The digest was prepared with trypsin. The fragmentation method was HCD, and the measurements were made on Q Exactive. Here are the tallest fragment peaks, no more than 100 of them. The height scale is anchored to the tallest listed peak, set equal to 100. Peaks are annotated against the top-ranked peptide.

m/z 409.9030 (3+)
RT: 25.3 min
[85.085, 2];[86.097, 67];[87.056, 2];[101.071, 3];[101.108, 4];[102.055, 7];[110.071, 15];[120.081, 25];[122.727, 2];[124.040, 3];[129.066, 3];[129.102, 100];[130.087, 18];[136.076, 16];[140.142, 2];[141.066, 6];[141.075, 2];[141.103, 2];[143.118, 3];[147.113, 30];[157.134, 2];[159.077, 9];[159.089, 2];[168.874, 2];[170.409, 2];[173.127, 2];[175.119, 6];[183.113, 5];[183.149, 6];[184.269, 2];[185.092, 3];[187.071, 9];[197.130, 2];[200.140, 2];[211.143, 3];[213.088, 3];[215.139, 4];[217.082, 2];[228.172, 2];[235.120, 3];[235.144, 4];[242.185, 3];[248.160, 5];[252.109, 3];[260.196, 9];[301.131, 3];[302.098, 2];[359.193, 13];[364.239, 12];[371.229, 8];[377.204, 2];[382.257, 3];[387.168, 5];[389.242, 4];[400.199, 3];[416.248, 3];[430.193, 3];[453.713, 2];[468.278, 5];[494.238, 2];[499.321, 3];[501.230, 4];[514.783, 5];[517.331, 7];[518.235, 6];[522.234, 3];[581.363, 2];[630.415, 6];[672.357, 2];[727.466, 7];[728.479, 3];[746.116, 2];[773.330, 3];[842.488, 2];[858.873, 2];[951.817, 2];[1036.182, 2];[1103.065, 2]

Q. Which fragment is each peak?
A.
147.113 y1
260.196 y2
389.242 y3
517.331 y4
630.415 y5
727.466 y6
364.239 y6²⁺
842.488 y7
514.783 y9²⁺
200.140 b2
501.230 b5
129.102 y1-H2O
130.087 y1-NH3
242.185 y2-H2O
371.229 y3-H2O
499.321 y4-H2O
183.113 b2-NH3
120.081 b3-H2O²⁺
185.092 b4-NH3²⁺
159.077 int. GE-CO
183.149 int. PL-CO
187.071 int. GE
211.143 int. PL
213.088 int. DP
302.098 int. GED
430.193 int. KGED
468.278 int. PLKE
581.363 int. PLKEL
86.097 immonium L/I
101.108 immonium K
102.055 immonium E

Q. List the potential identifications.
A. AKGEDPLKELK, probability 99%

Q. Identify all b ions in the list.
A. b2 and b5.